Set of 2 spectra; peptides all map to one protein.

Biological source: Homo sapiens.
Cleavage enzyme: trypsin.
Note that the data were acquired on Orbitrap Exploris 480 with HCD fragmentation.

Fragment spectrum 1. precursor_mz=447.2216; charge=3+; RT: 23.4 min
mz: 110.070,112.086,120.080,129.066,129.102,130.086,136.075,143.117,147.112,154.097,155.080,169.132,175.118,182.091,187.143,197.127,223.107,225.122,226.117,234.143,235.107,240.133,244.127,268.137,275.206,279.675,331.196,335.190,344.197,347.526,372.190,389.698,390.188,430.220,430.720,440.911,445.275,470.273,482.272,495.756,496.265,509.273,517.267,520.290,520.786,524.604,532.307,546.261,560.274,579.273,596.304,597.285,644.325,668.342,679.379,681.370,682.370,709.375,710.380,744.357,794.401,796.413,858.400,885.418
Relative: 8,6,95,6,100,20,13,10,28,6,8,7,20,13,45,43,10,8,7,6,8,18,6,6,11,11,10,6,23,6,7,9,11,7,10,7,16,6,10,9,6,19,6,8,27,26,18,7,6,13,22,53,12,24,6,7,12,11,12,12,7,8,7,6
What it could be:
  [Gln->pyro-Glu]-QLEKDFSSM[Oxidation]KK | 0.99
Peak identities:
m/z 129.102: y1-H2O
m/z 120.080: imm. F
m/z 597.285: b5
m/z 197.127: a2
m/z 147.112: y1
m/z 596.304: y5
m/z 130.086: y1-NH3
m/z 509.273: y4
m/z 532.307: y5-CH4SO
m/z 445.275: y4-CH4SO
m/z 579.273: b5-H2O
m/z 744.357: b6
m/z 275.206: y2
m/z 225.122: b2
m/z 794.401: y7-CH4SO
m/z 372.190: y6++
m/z 858.400: y7
m/z 679.379: y6-CH4SO

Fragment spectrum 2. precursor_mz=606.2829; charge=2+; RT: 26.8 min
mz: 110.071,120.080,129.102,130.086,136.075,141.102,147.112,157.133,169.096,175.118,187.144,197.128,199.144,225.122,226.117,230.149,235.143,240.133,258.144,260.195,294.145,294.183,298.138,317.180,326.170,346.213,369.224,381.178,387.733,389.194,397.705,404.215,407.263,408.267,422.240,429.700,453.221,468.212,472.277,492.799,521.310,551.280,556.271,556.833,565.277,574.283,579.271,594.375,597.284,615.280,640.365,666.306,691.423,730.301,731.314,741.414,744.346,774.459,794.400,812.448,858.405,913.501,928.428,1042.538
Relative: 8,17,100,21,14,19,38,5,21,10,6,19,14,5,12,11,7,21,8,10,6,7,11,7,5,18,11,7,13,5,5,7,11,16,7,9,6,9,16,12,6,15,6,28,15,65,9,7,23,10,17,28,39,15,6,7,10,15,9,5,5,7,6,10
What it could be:
  [Gln->pyro-Glu]-QLEKDFSSM[Oxidation]K | 0.99
Peak identities:
m/z 129.102: y1-H2O
m/z 574.283: precursor-CH4SO++
m/z 147.112: y1
m/z 666.306: y6-CH4SO
m/z 597.284: b5
m/z 130.086: y1-NH3
m/z 197.128: a2
m/z 120.080: imm. F
m/z 551.280: y5-CH4SO
m/z 730.301: y6
m/z 230.149: y2-CH4SO
m/z 744.346: b6
m/z 615.280: y5
m/z 794.400: y7-CH4SO
m/z 579.271: b5-H2O
m/z 429.700: y7++
m/z 468.212: y4
m/z 381.178: y3
m/z 317.180: y3-CH4SO
m/z 294.145: y2
m/z 225.122: b2
m/z 397.705: y7-CH4SO++
m/z 858.405: y7
m/z 326.170: a3

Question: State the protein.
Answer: Large ribosomal subunit protein uL3 (RPL3, P39023).

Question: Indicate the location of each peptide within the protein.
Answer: QLEKDFSSMK (145-154), QLEKDFSSMKK (145-155).

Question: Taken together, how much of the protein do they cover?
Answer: 3%, that is 11 of 403 residues.